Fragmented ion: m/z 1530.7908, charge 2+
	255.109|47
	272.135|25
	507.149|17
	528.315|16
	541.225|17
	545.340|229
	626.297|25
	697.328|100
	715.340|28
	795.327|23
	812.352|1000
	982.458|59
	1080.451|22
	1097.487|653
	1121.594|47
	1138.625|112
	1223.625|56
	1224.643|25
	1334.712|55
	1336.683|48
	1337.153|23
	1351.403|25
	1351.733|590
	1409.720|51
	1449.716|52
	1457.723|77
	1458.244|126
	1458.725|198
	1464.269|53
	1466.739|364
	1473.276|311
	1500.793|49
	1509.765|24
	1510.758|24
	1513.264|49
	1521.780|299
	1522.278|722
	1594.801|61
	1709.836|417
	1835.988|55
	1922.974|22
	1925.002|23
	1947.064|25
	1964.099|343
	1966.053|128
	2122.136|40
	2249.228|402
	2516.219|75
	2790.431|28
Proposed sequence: DRPQEADGIDSVIVVDNVPQVGPDRLEK
Estimated probability: 90%
Also possible: none in contention
Precursor error: +4.8 ppm
Protein match: Eukaryotic translation initiation factor 3 subunit B (EIF3B, P55884)
Observed mass: 3059.567 Da
Fragment assignments: b2-NH3 255.109 | b2 272.135 | y4-NH3 528.315 | int. PQEAD 541.225 | y4 545.340 | b5 626.297 | b6 697.328 | b7-NH3 795.327 | b7 812.352 | b9 982.458 | b10-NH3 1080.451 | b10 1097.487 | y10-NH3 1121.594 | y10 1138.625 | y12-NH3 1334.712 | b25^2 1336.683 | y12 1351.733 | y13-NH3 1449.716 | b27^2 1457.723 | y27-H2O^2 1464.269 | y13 1466.739 | y27^2 1473.276 | prec-H2O^2 1521.780 | prec-NH3^2 1522.278 | b15 1594.801 | b16 1709.836 | b18 1922.974 | y18-NH3 1947.064 | y18 1964.099 | y21 2249.228 | b24 2516.219

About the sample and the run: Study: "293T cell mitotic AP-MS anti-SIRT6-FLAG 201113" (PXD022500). Material from Homo sapiens was analysed. The sample: strain: HEK293T; material: cells; treatment: paclitaxel (mitotic arrest); time: mitosis; medium: DMEM with 10% fetal bovine serum; extract: anti-FLAG immunoprecipitation, in-gel digest. Digestion enzyme: trypsin. MS2 spectra: HCD, acquired on Q Exactive HF.